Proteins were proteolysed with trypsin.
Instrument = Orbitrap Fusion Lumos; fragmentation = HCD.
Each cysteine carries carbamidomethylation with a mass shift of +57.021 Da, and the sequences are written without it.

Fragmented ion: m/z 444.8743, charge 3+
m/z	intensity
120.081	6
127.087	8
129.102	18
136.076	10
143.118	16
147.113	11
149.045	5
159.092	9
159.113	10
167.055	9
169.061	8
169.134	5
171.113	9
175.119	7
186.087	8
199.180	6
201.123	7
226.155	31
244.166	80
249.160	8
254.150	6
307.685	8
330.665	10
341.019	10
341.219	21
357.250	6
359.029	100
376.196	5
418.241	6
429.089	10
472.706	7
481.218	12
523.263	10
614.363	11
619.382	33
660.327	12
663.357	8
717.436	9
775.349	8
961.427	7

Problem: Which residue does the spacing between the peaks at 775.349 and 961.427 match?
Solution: Delta = 186.078; match: tryptophan (W) (residue mass 186.079).

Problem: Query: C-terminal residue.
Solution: It is arginine (R).

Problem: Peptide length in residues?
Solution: 11 residues in total.

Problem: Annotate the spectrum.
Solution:
175.119: y1
376.196: y3
523.263: y4
660.327: y5
330.665: y5 2+
775.349: y6
961.427: y7
481.218: y7 2+
186.087: b2
472.706: y7-NH3 2+
169.061: b2-NH3
120.081: imm(F)
159.092: imm(W)

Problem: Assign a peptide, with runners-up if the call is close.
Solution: GQSVWDHFSNR
Confidence: secure
Next best: nothing close

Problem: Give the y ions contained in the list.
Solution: y1, y3, y4, y5, y6 and y7.

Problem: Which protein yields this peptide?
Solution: Beta-glucosidase 26, peroxisomal (BGLU26, O64883), residues 44 to 54; the same sequence is also encoded elsewhere (other genes: 1).